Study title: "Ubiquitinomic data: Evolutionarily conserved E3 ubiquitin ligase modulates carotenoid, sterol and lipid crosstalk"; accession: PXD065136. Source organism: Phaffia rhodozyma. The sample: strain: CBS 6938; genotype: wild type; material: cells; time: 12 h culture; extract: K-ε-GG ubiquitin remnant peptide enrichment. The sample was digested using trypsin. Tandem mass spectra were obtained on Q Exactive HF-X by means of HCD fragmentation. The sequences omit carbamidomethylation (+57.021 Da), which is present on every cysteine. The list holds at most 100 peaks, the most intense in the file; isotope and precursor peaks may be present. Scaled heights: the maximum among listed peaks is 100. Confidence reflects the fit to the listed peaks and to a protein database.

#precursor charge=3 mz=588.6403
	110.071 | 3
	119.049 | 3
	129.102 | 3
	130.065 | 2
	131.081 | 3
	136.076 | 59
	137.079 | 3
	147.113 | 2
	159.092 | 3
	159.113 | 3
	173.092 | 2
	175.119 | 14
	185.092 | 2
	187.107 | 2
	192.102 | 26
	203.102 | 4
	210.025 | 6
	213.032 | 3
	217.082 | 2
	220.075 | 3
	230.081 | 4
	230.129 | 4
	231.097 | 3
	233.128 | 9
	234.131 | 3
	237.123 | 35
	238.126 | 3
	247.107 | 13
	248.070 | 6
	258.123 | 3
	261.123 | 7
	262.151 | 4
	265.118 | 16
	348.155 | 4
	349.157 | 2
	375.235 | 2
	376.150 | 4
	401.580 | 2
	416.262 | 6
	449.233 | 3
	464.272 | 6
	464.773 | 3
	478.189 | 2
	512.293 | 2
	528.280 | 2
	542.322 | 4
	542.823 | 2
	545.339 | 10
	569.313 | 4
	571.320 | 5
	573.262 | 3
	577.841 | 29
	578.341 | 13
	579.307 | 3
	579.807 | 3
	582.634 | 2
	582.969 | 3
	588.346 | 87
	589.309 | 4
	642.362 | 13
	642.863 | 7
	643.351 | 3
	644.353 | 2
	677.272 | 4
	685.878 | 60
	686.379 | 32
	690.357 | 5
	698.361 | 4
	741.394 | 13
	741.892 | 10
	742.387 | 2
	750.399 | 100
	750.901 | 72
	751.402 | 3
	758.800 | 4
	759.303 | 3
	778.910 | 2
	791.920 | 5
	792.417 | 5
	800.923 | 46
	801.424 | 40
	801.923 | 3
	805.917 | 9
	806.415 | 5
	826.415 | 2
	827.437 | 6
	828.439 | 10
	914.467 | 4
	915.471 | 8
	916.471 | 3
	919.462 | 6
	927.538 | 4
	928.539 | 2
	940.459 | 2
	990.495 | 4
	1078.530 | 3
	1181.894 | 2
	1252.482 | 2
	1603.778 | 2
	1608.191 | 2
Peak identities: 175.119 -> y1, 927.538 -> y8, 464.272 -> y8²⁺, 542.322 -> y9²⁺, 577.841 -> y10²⁺, 642.362 -> y11²⁺, 685.878 -> y12²⁺, 750.399 -> y13²⁺, 800.923 -> y14²⁺, 265.118 -> b2, 571.320 -> y6-NH3, 741.394 -> y13-H2O²⁺, 791.920 -> y14-H2O²⁺, 247.107 -> b2-H2O, 376.150 -> b3-H2O, 237.123 -> a2, 582.634 -> precursor-H2O³⁺, 582.969 -> precursor-NH3³⁺, 203.102 -> int(TE-CO), 217.082 -> int(ES), 231.097 -> int(TE), 136.076 -> Y immonium, 137.079 -> Y immonium+i, 238.126 -> a2+i, 464.773 -> y8²⁺+i, 542.823 -> y9²⁺+i, 578.341 -> y10²⁺+i, 642.863 -> y11²⁺+i, 686.379 -> y12²⁺+i, 741.892 -> y13-H2O²⁺+i, 742.387 -> y13-H2O²⁺+2i, 750.901 -> y13²⁺+i, 751.402 -> y13²⁺+2i, 792.417 -> y14-H2O²⁺+i, 801.424 -> y14²⁺+i, 801.923 -> y14²⁺+2i, 928.539 -> y8+i
Ranked matches:
#1 YTESEARPK[+114.0429]AASALR [0.99]
Modifications: a diglycine remnant of ubiquitin on K9; Theoretical neutral mass: 1762.8962 Da; Precursor mass error: +1.6 ppm; Matched intensity: 65%; Backbone bonds with an ion: 8 of 14; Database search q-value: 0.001; Organism: Phaffia rhodozyma; Residues the ladder does not order: P8-L14